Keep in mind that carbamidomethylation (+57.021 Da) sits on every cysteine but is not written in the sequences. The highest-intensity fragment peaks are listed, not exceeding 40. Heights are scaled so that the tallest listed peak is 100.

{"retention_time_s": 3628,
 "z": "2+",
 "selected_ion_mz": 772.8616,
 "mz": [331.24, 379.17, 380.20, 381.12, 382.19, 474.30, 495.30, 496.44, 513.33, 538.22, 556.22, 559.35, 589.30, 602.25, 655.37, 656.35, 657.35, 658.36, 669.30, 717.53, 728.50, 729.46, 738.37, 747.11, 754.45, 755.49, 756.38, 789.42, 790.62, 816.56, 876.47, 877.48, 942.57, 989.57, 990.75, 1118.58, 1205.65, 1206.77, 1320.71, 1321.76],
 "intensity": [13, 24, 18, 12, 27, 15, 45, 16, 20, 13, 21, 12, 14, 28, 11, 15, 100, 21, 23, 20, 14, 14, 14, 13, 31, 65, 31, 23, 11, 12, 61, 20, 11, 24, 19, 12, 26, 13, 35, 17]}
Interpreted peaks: y8 876.47; y9^2 495.30; y12 1320.71; y11 1205.65; y9 989.57; b6 669.30; y7 789.42; b5 556.22; y8 iso1 877.48; y9 iso1 990.75; y12 iso1 1321.76; y4 474.30; y5 589.30; b7-18 738.37; y13^2 729.46; b5-18 538.22; y11 iso1 1206.77; y10 1118.58; y7 iso1 790.62
Candidate: SHDSEISSIDDAIR (confidence 99%)
Mods: none; Chemical formula: C62H101N19O27; Precursor mass error: -1.8 ppm; Protein's organism: Myxococcus xanthus; Neutral mass: 1543.709 Da; Order not fixed by the main ion series: S8-I9, D11-R14

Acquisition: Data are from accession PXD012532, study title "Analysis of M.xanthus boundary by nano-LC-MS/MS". This one is from Myxococcus xanthus DK 1622. Sample conditions: strain: DK1622; material: colony cells from interaction zone; medium: CTT agar (1.5%); pairing: wild type with wild type (non-boundary); genotype: wild type. The enzyme used for digestion was trypsin. Acquisition details: instrument LTQ Orbitrap Velos, fragmentation CID. Fragments were measured at unit resolution, so match them within 0.5 m/z.